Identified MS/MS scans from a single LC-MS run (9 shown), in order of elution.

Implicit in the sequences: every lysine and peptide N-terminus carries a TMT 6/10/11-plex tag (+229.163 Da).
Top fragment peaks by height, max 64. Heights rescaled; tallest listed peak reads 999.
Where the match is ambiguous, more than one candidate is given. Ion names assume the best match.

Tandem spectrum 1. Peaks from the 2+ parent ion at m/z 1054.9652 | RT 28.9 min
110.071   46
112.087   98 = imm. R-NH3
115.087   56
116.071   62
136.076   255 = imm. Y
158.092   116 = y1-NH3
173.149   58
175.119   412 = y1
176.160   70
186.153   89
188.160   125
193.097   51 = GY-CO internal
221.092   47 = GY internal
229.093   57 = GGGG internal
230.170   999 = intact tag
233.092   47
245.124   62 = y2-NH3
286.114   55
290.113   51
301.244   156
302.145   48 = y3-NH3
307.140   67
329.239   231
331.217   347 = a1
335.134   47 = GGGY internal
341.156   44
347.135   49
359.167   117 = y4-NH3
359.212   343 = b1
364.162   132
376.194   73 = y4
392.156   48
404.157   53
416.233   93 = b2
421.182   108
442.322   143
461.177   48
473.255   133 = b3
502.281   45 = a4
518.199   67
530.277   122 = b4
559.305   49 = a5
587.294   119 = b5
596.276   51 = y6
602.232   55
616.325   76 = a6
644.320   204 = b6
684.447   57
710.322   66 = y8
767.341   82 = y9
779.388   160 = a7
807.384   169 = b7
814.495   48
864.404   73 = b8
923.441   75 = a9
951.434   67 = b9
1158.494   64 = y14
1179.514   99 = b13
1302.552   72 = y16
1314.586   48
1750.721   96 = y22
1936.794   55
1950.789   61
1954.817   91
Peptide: EGGGGGYGSGGGGYGGGGYGGSR
Conf.: secure
Not ruled out: -
PTMs: only the fixed ones | Protein: RRM domain-containing protein (KIW84_074274, A0A9D5A092) | Location: 120-142 | Stretches of unproven order: G18-Y19, G20-S22

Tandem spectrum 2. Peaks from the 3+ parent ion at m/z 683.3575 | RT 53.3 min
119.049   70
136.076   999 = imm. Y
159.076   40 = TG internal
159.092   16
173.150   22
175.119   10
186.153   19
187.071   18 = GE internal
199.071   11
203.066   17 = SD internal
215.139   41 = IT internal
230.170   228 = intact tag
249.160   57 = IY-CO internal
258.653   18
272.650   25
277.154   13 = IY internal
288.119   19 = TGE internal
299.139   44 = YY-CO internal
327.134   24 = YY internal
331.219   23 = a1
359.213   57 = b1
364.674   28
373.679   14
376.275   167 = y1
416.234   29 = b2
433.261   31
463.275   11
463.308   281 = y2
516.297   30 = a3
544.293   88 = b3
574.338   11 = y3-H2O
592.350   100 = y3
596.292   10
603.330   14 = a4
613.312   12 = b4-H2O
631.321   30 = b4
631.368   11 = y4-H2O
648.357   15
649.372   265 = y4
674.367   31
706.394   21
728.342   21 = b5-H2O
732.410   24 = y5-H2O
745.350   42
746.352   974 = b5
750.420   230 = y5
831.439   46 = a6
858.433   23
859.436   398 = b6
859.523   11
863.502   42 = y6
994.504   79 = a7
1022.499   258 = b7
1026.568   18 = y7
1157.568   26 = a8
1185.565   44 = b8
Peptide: EGQSDIYYITGESK
Conf.: secure
Not ruled out: -
PTMs: only the fixed ones | Protein: Histidine kinase/HSP90-like ATPase domain-containing protein (KIW84_054678, A0A9D5AIS4) | Location: 457-470 | Stretches of unproven order: none

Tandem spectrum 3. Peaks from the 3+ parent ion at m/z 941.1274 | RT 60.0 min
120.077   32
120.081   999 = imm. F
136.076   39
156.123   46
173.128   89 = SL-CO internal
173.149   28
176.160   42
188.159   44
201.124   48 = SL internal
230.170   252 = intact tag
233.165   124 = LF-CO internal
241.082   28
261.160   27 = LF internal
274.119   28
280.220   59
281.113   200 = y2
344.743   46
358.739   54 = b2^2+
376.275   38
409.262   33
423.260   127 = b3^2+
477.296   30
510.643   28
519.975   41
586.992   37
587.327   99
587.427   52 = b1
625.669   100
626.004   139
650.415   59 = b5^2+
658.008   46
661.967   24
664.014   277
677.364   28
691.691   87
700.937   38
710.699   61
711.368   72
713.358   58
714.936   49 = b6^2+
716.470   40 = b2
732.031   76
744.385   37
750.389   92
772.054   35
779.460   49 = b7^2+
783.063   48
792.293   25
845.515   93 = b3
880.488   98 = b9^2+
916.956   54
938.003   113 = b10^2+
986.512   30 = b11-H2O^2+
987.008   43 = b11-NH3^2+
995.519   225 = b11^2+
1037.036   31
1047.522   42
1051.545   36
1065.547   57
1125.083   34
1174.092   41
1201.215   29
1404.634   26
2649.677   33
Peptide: KEEPKEESDDDM[+15.9949]GFSLFD
Conf.: secure
Not ruled out: -
PTMs: oxidation on M12 | Stretches of unproven order: P4-K5, S8-D9, M12-L16, F17-D18

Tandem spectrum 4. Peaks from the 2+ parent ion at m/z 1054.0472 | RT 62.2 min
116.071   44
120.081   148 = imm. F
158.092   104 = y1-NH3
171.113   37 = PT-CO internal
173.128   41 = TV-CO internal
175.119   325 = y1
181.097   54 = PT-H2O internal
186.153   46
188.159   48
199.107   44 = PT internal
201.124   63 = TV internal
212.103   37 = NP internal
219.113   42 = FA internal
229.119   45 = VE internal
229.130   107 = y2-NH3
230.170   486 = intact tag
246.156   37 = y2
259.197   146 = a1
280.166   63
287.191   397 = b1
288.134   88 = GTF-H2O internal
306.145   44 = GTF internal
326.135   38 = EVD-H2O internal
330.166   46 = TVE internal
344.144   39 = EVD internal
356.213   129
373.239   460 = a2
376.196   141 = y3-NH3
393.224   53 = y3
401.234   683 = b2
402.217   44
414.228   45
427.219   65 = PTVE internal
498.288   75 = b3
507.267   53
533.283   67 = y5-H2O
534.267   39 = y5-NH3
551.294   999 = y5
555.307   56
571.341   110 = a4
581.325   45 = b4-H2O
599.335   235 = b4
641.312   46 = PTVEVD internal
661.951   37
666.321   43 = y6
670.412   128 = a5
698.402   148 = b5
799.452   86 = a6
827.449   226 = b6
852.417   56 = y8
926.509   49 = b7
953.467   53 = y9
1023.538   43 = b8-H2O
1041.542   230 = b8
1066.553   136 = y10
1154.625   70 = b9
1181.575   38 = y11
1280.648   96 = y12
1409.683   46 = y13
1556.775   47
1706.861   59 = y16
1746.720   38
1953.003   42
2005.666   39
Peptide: GNPTVEVDITVSDGTFAR
Conf.: secure
Not ruled out: -
PTMs: only the fixed ones | Protein: phosphopyruvate hydratase (KIW84_031434, A0A9D4XT24) | Location: 17-34 | Stretches of unproven order: V11-S12, G14-T15

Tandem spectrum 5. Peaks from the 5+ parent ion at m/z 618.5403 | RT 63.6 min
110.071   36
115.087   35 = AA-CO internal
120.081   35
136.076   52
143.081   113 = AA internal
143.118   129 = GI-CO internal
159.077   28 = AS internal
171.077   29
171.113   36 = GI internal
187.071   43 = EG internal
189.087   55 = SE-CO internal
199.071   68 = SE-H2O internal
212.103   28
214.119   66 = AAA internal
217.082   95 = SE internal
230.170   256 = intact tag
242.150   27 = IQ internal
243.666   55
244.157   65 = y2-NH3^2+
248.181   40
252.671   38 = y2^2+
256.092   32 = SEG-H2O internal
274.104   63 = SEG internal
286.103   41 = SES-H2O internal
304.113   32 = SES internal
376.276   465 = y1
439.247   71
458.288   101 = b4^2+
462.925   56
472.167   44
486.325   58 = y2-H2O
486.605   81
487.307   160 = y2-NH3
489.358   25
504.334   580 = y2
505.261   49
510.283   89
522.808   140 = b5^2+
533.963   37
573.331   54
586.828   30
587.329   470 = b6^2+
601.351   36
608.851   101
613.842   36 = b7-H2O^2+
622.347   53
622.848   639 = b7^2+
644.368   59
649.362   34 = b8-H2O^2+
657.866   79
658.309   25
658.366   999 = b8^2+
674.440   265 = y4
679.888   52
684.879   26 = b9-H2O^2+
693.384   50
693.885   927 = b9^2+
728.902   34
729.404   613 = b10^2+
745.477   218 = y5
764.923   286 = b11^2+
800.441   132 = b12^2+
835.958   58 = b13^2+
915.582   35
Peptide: QKAEEEAAAAAAAASESEGIAGIQK
Conf.: secure
Not ruled out: -
PTMs: only the fixed ones | Protein: Calnexin homolog (KIW84_051818, A0A9D4WNC7) | Location: 422-446 | Stretches of unproven order: Q1-E4, A14-I20, G22-I23

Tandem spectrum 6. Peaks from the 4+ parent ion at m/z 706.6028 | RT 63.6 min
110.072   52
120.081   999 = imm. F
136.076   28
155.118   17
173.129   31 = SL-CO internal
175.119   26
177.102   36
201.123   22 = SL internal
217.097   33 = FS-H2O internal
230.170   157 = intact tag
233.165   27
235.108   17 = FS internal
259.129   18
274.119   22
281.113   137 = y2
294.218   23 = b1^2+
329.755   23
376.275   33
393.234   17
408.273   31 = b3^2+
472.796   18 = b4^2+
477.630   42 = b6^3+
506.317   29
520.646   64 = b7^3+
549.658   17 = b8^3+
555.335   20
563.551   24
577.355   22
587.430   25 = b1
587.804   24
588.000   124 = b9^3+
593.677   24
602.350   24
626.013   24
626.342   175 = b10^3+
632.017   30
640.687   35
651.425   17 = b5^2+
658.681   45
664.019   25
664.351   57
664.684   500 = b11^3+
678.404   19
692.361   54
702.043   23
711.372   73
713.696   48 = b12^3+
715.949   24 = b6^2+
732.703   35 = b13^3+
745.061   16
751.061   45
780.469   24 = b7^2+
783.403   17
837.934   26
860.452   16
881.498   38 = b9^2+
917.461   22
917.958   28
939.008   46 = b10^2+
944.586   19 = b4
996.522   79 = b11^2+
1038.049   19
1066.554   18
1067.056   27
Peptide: KVEEKEESDDDM[+15.9949]GFSLFD
Conf.: secure
Not ruled out: -
PTMs: oxidation on M12 | Stretches of unproven order: V2-E3, F14-L16, F17-D18

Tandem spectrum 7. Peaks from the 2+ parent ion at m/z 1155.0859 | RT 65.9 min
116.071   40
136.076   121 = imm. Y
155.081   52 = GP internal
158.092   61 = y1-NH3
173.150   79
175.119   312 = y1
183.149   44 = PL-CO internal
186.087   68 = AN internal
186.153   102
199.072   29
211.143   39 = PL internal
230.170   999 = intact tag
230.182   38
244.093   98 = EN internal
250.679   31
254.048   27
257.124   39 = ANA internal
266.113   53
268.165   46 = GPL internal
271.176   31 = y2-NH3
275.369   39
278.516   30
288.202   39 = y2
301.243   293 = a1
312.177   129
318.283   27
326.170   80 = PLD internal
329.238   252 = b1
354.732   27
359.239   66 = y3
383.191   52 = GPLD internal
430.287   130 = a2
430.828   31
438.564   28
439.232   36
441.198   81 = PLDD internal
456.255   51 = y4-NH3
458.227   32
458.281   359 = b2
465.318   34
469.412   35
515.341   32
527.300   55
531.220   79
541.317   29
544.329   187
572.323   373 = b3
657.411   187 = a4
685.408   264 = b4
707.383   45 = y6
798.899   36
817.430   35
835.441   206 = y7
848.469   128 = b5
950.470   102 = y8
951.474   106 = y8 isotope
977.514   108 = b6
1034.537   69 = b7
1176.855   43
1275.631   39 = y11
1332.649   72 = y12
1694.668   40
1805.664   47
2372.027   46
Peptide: VENLYEGPLDDQYANAIR
Conf.: secure
Not ruled out: -
PTMs: only the fixed ones | Stretches of unproven order: P8-D10, Y13-N15

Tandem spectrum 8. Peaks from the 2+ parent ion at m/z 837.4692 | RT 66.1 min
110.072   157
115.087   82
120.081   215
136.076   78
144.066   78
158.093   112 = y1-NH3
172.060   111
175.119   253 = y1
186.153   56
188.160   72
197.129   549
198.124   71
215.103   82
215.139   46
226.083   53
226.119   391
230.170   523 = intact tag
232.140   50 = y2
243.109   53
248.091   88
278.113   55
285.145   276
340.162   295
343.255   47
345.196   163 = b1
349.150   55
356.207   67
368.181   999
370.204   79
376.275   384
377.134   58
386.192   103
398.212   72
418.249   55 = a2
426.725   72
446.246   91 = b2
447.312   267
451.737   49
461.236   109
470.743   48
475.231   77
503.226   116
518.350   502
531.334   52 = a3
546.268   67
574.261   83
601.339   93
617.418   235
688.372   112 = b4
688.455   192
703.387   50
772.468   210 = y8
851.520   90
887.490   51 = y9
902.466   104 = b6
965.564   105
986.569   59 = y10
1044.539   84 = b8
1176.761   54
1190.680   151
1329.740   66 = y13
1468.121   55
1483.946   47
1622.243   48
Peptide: DTLEVDAALIATGR
Conf.: secure
Not ruled out: -
PTMs: only the fixed ones | Stretches of unproven order: L3-E4, L9-T12

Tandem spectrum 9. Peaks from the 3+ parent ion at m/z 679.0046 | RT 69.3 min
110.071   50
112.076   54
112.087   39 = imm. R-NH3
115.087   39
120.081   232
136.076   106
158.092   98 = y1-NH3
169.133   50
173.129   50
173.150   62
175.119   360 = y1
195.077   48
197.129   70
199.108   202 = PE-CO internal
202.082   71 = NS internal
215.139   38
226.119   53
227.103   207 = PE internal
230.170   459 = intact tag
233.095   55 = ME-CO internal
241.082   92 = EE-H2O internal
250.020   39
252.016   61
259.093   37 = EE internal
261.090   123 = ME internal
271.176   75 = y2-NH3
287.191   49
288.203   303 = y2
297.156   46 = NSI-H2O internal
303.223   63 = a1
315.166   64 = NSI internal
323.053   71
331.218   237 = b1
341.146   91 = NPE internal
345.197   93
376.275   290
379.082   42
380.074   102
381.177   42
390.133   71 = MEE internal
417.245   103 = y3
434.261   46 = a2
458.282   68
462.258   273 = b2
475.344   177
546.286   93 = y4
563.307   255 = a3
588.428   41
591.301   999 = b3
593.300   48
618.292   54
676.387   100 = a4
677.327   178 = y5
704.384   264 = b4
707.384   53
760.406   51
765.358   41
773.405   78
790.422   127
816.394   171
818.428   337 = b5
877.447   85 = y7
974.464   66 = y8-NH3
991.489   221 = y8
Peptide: TMEINPENSIMEELR
Conf.: secure
Not ruled out: -
PTMs: only the fixed ones | Protein: Histidine kinase/HSP90-like ATPase domain-containing protein (KIW84_054678, A0A9D5AIS4) | Location: 604-618 | Stretches of unproven order: P6-E7, S9-I10

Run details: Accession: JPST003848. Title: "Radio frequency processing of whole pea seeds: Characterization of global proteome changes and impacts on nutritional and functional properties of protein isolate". organism=Lathyrus oleraceus subsp. oleraceus. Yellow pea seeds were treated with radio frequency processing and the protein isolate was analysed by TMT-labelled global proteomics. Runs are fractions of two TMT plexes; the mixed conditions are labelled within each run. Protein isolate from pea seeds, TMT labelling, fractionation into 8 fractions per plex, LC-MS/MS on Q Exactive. Sample conditions: material: seed protein isolate. The protein sample was treated with trypsin for digestion. MS instrument: Q Exactive | fragmentation: HCD.